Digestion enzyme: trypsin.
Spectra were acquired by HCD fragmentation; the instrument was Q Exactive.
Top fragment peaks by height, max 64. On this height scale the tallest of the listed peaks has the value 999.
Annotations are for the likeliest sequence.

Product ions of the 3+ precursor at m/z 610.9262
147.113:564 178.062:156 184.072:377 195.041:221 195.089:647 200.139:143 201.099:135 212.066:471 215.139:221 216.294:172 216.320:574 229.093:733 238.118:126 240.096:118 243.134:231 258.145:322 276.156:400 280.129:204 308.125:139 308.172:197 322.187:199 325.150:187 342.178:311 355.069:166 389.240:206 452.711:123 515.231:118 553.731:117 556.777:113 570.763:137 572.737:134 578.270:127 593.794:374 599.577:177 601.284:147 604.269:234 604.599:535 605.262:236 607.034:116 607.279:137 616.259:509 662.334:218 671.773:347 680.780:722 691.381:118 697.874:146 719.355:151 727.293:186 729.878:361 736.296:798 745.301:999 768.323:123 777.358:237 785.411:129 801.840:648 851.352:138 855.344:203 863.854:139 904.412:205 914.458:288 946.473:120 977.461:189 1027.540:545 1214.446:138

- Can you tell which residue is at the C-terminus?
  K (lysine).

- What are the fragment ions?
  [(147.113, "y1"), (276.156, "y2"), (389.240, "y3"), (662.334, "y6"), (777.358, "y7"), (515.231, "y9^2"), (572.737, "y10^2"), (616.259, "y11^2"), (680.780, "y12^2"), (745.301, "y13^2"), (801.840, "y14^2"), (229.093, "b2"), (342.178, "b3"), (258.145, "y2-18"), (671.773, "y12-18^2"), (736.296, "y13-18^2"), (212.066, "b2-17"), (325.150, "b3-17"), (201.099, "a2"), (215.139, "internal LE-28"), (243.134, "internal LE")]

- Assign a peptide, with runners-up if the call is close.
  NNLEESDDHDGSEIEK
Certainty: confident, 99%
Other contenders: none found
Further peaks fit a co-eluting peptide: GHLENNPALEK/2 at m/z 611.32, with b2 195.089, b3 308.172, y7 785.411, y8 914.458, b9 946.473, y9 1027.540